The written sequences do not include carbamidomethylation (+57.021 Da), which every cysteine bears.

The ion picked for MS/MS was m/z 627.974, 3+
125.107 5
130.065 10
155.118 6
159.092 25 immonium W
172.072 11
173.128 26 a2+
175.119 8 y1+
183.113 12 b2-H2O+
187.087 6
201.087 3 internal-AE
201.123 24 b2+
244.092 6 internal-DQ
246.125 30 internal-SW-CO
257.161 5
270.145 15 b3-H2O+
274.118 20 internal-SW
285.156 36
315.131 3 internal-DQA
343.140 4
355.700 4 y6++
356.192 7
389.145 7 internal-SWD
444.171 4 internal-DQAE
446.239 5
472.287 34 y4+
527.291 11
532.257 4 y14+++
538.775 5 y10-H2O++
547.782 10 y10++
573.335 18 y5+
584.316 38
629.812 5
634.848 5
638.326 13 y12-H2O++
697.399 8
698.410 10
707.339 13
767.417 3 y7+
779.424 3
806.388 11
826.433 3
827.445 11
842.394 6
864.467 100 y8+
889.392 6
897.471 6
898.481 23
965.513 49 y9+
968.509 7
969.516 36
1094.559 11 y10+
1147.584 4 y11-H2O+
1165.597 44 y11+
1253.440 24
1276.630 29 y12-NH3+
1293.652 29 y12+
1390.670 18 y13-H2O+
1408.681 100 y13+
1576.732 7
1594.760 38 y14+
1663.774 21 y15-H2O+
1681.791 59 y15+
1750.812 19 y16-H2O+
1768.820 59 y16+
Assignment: LSSWDQAETPGHTPSLR
Match confidence: confident, 99%
PTMs: none | Calculated mass: 1880.9017 Da | Share of listed intensity explained: 72% | Protein match: Splicing factor 3B subunit 1 (SF3B1, O75533) | Species: Homo sapiens

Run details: Organism(s): Homo sapiens. The sample: strain: HCT116; material: cells; treatment: DSP crosslinking; extract: immunoprecipitation, on-bead tryptic digest. Enzymatic digestion was performed using trypsin. Acquisition was done on Q Exactive Plus. Fragment peaks have been charge-reduced to 1+ wherever their charge could be determined.